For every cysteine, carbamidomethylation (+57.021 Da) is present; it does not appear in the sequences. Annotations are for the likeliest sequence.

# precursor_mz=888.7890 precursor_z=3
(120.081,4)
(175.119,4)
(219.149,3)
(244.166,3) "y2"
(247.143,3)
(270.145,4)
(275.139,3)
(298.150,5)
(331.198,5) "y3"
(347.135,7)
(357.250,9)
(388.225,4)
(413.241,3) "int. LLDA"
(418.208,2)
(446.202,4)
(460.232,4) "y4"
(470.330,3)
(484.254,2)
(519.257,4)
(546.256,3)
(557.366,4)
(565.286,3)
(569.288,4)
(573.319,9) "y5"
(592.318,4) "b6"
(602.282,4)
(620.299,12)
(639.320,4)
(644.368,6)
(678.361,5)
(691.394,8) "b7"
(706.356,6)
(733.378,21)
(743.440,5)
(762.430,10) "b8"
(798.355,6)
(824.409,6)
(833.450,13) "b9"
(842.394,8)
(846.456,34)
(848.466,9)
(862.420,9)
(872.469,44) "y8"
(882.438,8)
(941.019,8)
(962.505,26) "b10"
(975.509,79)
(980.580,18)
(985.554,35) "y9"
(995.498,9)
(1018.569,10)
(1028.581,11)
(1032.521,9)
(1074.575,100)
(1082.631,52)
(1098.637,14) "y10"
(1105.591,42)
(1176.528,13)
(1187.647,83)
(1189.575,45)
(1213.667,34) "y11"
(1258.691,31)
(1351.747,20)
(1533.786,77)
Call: GVNALHVAAEM(+15.99)NDLDLLDALLESPK
Reliability: secure
Also possible: nothing close
Modifications: oxidation on M11
Molecular formula: C115H190N30O40S
Intensity explained: 21%
Backbone bonds with an ion: 13 of 24
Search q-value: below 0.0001
Species: Toxoplasma gondii
Precursor neutral mass: 2663.345 Da
Residues whose order the peaks leave open: G1-H6, M11-L14, D18-L20, P24-K25

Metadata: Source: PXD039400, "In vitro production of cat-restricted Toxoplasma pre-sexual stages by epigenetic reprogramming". Species listed for the study: Homo sapiens and Toxoplasma gondii RH. Recorded for this sample: strain: RH AP2XII-1 mAID / AP2XI-2 mAID; material: infected human foreskin fibroblast cells; genotype: AP2XII-1 and AP2XI-2 conditional double knockdown (auxin-inducible degron); treatment: indole-3-acetic acid (AP2 depletion); time: 48 h; medium: DMEM with 10% fetal bovine serum. The proteins underwent trypsin digestion. MS used: Q Exactive HF.